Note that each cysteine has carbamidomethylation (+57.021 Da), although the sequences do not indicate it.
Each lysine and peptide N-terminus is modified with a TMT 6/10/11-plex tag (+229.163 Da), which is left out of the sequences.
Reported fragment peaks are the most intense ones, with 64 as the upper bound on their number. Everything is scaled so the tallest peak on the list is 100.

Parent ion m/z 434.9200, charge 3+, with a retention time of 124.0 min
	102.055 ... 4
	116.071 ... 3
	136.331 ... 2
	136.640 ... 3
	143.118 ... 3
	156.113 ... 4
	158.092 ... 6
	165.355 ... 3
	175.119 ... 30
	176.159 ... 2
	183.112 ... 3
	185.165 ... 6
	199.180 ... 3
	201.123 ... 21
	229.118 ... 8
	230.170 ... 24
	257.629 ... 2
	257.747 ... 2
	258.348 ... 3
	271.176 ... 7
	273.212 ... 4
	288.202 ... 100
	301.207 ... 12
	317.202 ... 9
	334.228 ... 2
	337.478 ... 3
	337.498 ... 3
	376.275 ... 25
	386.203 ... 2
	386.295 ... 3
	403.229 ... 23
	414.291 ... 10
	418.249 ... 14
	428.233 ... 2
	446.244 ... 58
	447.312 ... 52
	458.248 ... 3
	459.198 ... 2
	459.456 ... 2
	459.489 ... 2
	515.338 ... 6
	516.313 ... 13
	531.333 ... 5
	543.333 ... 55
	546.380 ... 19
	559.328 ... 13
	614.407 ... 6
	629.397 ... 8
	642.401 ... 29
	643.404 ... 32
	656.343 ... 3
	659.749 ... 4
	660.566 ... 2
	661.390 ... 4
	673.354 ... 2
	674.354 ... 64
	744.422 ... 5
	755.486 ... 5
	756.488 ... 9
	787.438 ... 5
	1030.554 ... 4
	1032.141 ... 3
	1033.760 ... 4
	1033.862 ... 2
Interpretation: SEIDLLDIR
Estimated confidence: 90%
Other contenders: SELDLLDIR (prob. 5%)
Leucine and isoleucine cannot be told apart here.
Formula: C54[13C]4H100N13[15N]O19 | Calculated monoisotopic mass: 1301.7394 Da | Precursor mass error: -0.9 ppm | Intensity explained: 55% | Backbone bonds with an ion: 8 of 8
Annotated peaks (best match): 175.119 y1; 288.202 y2; 403.229 y3; 516.313 y4; 629.397 y5; 744.422 y6; 317.202 b1; 446.244 b2; 559.328 b3; 674.354 b4; 787.438 b5; 158.092 y1-NH3; 271.176 y2-NH3; 386.203 y3-NH3; 428.233 b2-H2O; 656.343 b4-H2O; 418.249 a2; 531.333 a3; 201.123 ID-CO internal; 229.118 ID internal; 102.055 immonium E; 230.170 whole tag
Likely interfering peptide: ALEVLVAK, charge 3, m/z 434.29; its peaks: 376.275 y1; 414.291 b2; 447.312 y2; 543.333 b3; 546.380 y3; 642.401 b4; 755.486 b5

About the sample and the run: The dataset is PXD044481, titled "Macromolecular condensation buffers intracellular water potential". Origin (species): Mus musculus. The digest was prepared with trypsin. The measurements used Q Exactive as the mass spectrometer and HCD for fragmentation.